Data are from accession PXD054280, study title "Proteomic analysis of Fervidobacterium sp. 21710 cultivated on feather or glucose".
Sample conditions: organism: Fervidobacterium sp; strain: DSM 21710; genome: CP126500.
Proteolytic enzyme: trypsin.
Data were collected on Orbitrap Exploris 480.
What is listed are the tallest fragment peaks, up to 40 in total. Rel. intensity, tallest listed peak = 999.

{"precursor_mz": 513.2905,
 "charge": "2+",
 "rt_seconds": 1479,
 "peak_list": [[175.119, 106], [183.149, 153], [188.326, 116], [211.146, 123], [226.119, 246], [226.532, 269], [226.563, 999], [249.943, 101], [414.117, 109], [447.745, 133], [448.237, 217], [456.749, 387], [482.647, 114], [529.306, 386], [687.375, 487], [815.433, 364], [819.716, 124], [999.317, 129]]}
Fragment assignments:
175.119: y_1 +R
529.306: y_5
687.375: y_7 +GT
815.433: y_8 +Q
456.749: y_9++ +P
211.146: b_2 +LP
447.745: y_9-H2O++
448.237: y_9-NH3++
183.149: a_2
226.119: PQ internal
Matches:
1. LPQGTPSAVR (firm)
Formula: C44H76N14O14; Calculated monoisotopic mass: 1024.5665 Da; Precursor error: -0.1 ppm; Explained intensity: 57%; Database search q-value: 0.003